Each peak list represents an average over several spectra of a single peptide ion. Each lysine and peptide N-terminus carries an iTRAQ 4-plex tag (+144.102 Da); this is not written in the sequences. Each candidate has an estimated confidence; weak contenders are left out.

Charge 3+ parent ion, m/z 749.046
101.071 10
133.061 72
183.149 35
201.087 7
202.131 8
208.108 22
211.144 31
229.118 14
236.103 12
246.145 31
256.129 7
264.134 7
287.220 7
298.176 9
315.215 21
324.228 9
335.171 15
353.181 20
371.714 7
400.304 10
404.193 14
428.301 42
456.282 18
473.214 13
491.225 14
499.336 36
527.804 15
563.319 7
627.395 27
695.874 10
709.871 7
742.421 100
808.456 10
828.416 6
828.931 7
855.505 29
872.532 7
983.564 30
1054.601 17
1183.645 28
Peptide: GLLAQDLQAESS[+79.9663]PPASPLLN
Reliability: likely, 65%
Other candidates: GLLAQDLQAESSPPAS[+79.9663]PLLN (long shot, 25%); GLLAQDLQAES[+79.9663]SPPASPLLN (long shot, 10%)
The peaks do not settle the modification site.
From protein: Protein Niban 2 (Niban2, Q8R1F1) | Species: Mus musculus
Ions assigned (first sequence): [(742.421, "b6"), (133.061, "y1"), (428.301, "b3"), (499.336, "b4"), (183.149, "internal PL-CO"), (211.144, "internal PL"), (246.145, "y2"), (983.564, "b8"), (855.505, "b7"), (1183.645, "b10"), (627.395, "b5"), (315.215, "b2"), (353.181, "internal PPAS"), (456.282, "y4"), (1054.601, "b9"), (229.118, "y2-NH3"), (400.304, "a3"), (808.456, "y8"), (101.071, "imm(Q)"), (324.228, "internal PLL"), (298.176, "internal SPL"), (202.131, "b1"), (563.319, "internal PPASPL"), (201.087, "internal AE"), (287.220, "a2"), (256.129, "internal PAS")]

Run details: The specimen is from Mus musculus. Fragmentation = HCD.